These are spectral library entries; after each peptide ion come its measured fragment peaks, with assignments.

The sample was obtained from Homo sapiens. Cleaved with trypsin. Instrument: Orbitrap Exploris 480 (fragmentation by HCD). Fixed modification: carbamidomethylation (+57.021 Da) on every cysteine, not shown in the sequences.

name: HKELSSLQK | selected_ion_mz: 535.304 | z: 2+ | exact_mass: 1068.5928
(129.103 100) y1-H2O
(130.087 24) y1-NH3
(136.076 13)
(138.067 5)
(147.113 38) y1
(175.120 11)
(209.093 7)
(213.125 4)
(226.119 14)
(228.578 8)
(239.152 5)
(240.135 9)
(244.131 4)
(246.157 5)
(248.151 13) b2-H2O
(257.162 12) y2-H2O
(258.146 25) y2-NH3
(266.162 29) b2
(275.172 12) y2
(299.063 7)
(310.178 4)
(377.195 9) b3-H2O
(384.227 17)
(388.258 5) y3
(395.206 6) b3
(398.222 3) b7²⁺
(406.736 7)
(458.263 4) y4-NH3
(462.254 6) b8²⁺
(466.776 12) y8²⁺
(475.291 3) y4
(502.607 5)
(508.288 4) b4
(512.272 5)
(525.755 6)
(526.300 8) precursor-H2O²⁺
(526.795 9) precursor-NH3²⁺
(562.322 9) y5
(574.330 4)
(577.311 4) b5-H2O
(595.321 4) b5
(658.381 5) y6-NH3
(664.348 7) b6-H2O
(675.407 11) y6
(682.354 14) b6
(688.861 4)
(712.316 12)
(767.440 6) a7
(777.427 13) b7-H2O
(783.367 3)
(786.436 14) y7-H2O
(795.437 20) b7
(804.448 73) y7
(812.469 4)
(825.404 14)
(846.441 5)
(905.488 4) b8-H2O
(906.478 6) b8-NH3
(914.531 4) y8-H2O
(915.521 6) y8-NH3
(923.498 20) b8
(932.542 43) y8
(932.647 4)
(941.516 5)
//
Confidence: very high